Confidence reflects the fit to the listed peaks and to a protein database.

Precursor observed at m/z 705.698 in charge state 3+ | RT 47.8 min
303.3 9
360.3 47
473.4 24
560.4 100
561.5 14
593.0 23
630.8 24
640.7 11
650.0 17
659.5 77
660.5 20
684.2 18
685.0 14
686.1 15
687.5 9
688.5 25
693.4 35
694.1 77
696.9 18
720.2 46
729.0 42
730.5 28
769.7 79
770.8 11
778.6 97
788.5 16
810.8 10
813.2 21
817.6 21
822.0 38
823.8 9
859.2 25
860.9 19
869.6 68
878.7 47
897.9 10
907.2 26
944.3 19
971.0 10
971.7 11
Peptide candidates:
#1 DLGLANNAAKDTNSAVSLGQR	almost certain
Modifications: none
Formula: C86H147N29O33
Bonds covered: 12 of 20
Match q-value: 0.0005
Observed mass: 2114.072 Da
Order not shown by the fragments: D1-L2, G3-L4, N6-T12
Marked peaks:
y2 303.3
y3 360.3
y4 473.4
y5 560.4
y5+i 561.5
b12^2 593.0
b13^2 650.0
y6 659.5
y6+i 660.5
b14^2 693.4
b15^2 729.0
y7 730.5
b16^2 778.6
b17-H2O^2 813.2
y8 817.6
b17^2 822.0
y16^2 823.8
y17^2 859.2
b18-H2O^2 869.6
b18^2 878.7
y19^2 944.3
b20^2 971.0

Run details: This sample is of Magallana gigas origin. The sample: material: gill mitochondria. Proteins were subjected to digestion with trypsin. Ions fragmented via CID. Fragment tolerance: 0.5 m/z.